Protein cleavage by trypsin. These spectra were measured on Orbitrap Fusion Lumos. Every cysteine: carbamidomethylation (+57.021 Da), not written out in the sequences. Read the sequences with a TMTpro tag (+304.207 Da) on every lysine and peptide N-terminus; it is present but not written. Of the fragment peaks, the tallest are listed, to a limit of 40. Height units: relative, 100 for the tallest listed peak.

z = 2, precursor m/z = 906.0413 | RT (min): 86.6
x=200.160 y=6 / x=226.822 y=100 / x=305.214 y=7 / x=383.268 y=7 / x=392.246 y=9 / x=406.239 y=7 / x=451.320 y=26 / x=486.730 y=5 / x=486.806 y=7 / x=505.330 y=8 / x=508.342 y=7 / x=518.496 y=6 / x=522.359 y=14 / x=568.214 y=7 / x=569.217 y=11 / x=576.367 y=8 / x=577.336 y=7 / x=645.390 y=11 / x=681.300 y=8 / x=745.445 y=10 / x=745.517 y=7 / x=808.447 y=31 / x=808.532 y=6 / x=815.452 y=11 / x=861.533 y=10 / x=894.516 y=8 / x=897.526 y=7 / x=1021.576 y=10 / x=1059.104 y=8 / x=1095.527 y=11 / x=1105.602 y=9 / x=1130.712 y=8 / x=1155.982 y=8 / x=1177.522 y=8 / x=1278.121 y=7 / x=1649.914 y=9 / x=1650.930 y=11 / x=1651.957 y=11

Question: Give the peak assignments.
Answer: whole tag = 305.214; b1+ = 392.246; y1+ = 451.320; b2+ = 505.330; y2+ = 522.359; b3+ = 576.367; b6+ = 861.533; precursor-NH3++ = 897.526; y7+ = 1021.576; b8+ = 1105.602

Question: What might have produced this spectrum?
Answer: SLATLAEDALAK (99%)

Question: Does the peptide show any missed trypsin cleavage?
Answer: No missed sites.

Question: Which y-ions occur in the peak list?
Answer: y1, y2 and y7.